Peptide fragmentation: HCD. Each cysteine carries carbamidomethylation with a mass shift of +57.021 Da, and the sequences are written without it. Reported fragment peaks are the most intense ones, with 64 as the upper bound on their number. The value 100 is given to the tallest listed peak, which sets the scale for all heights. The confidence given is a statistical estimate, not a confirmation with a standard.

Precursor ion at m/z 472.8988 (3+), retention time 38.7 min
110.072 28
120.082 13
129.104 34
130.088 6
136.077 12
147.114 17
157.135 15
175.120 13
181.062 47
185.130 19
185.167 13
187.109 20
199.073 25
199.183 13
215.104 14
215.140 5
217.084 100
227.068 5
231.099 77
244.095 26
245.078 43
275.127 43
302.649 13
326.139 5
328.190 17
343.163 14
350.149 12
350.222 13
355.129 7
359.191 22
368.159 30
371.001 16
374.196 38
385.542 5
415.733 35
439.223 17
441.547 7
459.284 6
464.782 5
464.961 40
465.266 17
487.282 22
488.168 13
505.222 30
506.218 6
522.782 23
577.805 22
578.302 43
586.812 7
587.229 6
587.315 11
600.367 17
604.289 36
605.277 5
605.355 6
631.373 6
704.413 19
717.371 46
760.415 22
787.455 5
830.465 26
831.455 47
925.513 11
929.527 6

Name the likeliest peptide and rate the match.
DEQDVLLVHHPD [99%]

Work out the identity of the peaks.
y_2+ = 231.099, y_3+ = 368.159, y_4+ = 505.222, y_5+ = 604.289, y_5++ = 302.649, y_6+ = 717.371, y_6++ = 359.191, y_7+ = 830.465, y_7++ = 415.733, y_8+ = 929.527, y_8++ = 465.266, y_9++ = 522.782, y_10++ = 586.812, b_2+ = 245.078, b_4+ = 488.168, b_5+ = 587.229, y_3-H2O+ = 350.149, y_10-H2O++ = 577.805, y_10-NH3++ = 578.302, b_2-H2O+ = 227.068, b_3-H2O+ = 355.129, a_2+ = 217.084, int DV-CO = 187.109, int DV = 215.104, int QD = 244.095, int HH = 275.127, int DVL = 328.190, int QDV = 343.163, int LVH = 350.222, int VHH = 374.196, int LVHH = 487.282, imm H = 110.072

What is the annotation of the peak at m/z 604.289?
m/z 604.289 is assigned as y_5+, that is, the last 5 residues (VHHPD), charge 1+.

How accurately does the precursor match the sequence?
Expected m/z 472.8966; deviation +4.6 ppm.

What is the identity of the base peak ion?
m/z 217.084, ion a_2+, the first 2 residues (DE), charge 1+, minus CO.